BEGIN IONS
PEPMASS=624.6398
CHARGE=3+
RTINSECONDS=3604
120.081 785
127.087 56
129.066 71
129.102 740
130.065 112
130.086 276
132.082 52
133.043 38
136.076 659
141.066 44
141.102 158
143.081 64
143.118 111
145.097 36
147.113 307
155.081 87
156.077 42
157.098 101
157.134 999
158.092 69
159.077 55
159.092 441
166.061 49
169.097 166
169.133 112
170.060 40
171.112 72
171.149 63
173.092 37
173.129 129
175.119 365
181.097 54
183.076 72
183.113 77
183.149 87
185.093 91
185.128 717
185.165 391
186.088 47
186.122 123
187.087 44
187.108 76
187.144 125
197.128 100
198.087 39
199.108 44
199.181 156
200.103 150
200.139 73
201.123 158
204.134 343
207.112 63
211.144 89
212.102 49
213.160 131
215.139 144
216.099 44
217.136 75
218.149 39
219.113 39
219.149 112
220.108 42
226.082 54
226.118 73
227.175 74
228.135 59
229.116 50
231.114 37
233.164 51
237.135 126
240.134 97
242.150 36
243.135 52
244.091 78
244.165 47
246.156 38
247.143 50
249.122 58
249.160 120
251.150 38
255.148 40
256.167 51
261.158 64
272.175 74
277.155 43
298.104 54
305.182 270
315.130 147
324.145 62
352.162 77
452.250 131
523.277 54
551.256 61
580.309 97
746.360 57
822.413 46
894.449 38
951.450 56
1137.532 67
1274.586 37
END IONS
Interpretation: LAAQDVHWENQGAFTGK
Confidence: confident
PTMs: none
Elemental formula: C83H122N24O26
Precursor mass error: +0.7 ppm
Bond coverage: 11 of 16
Order taken from the database: L1-A2, Q4-V6, N10-Q11, G12-A13
Explained peaks: a2 (157.134), Imm-F (120.081), y1-H2O (129.102), b2 (185.128), Imm-W (159.092), y2 (204.134), y1 (147.113), y1-NH3 (130.086), y3 (305.182), internal AQD (315.130), y4 (452.250), y2-H2O (186.122), y6 (580.309), internal DVH (352.162), y2-NH3 (187.108), y10 (1137.532), y9 (951.450), b3 (256.167), y8 (822.413), y11 (1274.586)

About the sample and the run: Experimental condition: organism: wastewater treatment plant microbial community; extract: total protein, tryptic peptides. Proteins were digested with trypsin. MS/MS on Q Exactive Plus, fragmentation by HCD.